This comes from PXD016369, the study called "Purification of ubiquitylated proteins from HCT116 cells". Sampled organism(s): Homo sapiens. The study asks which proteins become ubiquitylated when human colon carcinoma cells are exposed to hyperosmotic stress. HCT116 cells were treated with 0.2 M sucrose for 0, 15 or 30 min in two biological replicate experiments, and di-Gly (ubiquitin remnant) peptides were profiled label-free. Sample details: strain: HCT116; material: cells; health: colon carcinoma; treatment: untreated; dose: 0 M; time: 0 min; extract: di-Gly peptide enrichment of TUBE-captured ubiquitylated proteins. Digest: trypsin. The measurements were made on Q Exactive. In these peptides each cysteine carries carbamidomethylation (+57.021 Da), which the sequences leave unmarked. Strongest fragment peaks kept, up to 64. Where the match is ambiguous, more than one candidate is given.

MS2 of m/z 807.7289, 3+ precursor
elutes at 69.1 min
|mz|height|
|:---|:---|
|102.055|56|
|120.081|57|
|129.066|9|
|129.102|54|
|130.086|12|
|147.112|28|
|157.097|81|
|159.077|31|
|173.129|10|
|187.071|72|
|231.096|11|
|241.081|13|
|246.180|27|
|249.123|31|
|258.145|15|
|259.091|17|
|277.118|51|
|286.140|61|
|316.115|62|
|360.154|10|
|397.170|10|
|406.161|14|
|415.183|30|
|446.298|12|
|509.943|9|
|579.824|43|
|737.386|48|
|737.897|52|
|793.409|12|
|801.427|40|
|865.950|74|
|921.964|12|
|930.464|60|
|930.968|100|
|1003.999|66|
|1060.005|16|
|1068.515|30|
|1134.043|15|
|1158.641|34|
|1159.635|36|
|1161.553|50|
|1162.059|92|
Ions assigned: 147.112: y1 +K, 246.180: y2 +V, 446.298: y4 +SL, 1158.641: y9, 579.824: y9^2, 737.386: y12^2 +TVD, 801.427: y13^2 +Q, 865.950: y14^2 +E, 930.464: y15^2 +E, 1003.999: y16^2 +F, 1068.515: y17^2 +E, 1161.553: y19^2 +GE, 157.097: b2 +VG, 286.140: b3 +E, 415.183: b4 +E, 130.086: y1-NH3, 921.964: y15-NH3^2, 1060.005: y17-NH3^2, 397.170: b4-H2O, 129.102: a2, 258.145: a3, 159.077: internal-GE-CO, 187.071: internal-GE, 231.096: internal-EE-CO, 241.081: internal-EE-H2O, 249.123: internal-EF-CO, 259.091: internal-EE, 277.118: internal-EF, 316.115: internal-GEE, 406.161: internal-EEF, 102.055: Imm-E, 120.081: Imm-F, 930.968: y15^2 13C, 1159.635: y9 13C, 1162.059: y19^2 13C
Assignment: VGEEFEEQTVDGRPCK[GG]SLVK, confident
Modified residues: a diglycine remnant of ubiquitin on K16 | Molecular formula: C102H165N29O37S | Theoretical neutral mass: 2420.1642 Da | Bonds covered: 12 of 19 | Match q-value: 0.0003 | Organism: Homo sapiens | Precursor neutral mass: 2420.165 Da